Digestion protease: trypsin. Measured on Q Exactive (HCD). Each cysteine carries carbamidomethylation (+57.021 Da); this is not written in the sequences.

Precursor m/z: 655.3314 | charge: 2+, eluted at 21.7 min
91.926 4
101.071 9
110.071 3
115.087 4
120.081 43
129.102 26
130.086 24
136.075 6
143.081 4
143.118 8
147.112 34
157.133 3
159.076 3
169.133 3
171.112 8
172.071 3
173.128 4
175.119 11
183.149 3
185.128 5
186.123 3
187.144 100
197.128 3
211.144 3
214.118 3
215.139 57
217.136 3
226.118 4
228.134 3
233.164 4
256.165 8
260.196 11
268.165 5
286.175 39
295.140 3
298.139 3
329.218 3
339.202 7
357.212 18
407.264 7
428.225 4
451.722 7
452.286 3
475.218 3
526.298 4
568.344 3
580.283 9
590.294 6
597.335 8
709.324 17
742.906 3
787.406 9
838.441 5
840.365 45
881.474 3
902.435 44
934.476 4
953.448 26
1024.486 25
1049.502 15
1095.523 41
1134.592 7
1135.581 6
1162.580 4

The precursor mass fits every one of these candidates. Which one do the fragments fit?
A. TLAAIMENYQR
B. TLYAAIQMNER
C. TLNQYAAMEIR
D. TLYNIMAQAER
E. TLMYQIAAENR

(A)

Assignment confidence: 99%
Fragment ions:
imm Q: 101.071
int AA-CO: 115.087
imm Y: 136.075
int AA: 143.081
int LA-CO: 157.133
y1: 175.119
int LA: 185.128
a2: 187.144
b2-H2O: 197.128
b2: 215.139
int LAA: 256.165
b3-H2O: 268.165
b3: 286.175
a4: 329.218
b4-H2O: 339.202
b4: 357.212
b5-H2O: 452.286
y4: 580.283
y5: 709.324
y6: 840.365
y7: 953.448
y8: 1024.486
y9: 1095.523